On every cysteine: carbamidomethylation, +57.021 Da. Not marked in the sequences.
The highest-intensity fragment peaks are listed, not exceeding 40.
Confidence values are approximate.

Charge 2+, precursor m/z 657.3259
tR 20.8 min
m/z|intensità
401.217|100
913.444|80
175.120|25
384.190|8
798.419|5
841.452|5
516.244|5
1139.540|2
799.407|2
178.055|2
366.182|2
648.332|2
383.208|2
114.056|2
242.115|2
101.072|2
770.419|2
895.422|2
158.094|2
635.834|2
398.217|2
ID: (+42.01)-AQRTGLEDPER, near certain
PTMs: acetylation on the N-terminus
Mass error: +0.1 ppm
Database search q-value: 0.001
Protein: Myosin-10 (Myh10, Q61879)
Observed mass: 1312.637 Da
Order not fixed by the main ion series: T4-E7, P9-E10
Peak annotations:
y1: 175.120
y3: 401.217
y4: 516.244
b1: 114.056
b2: 242.115
b3: 398.217
b7: 798.419
b8: 913.444
b10: 1139.540
y1-NH3: 158.094
y3-H2O: 383.208
y3-NH3: 384.190
a7: 770.419
prec-H2O++: 648.332
imm(Q): 101.072

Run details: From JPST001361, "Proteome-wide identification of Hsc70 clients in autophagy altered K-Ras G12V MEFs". Species of origin: Mus musculus. The sample: strain: mouse embryonic fibroblasts, K-Ras G12V; material: cells; extract: Hsc70 co-immunoprecipitation. The digest was prepared with trypsin. Instrument | Q Exactive.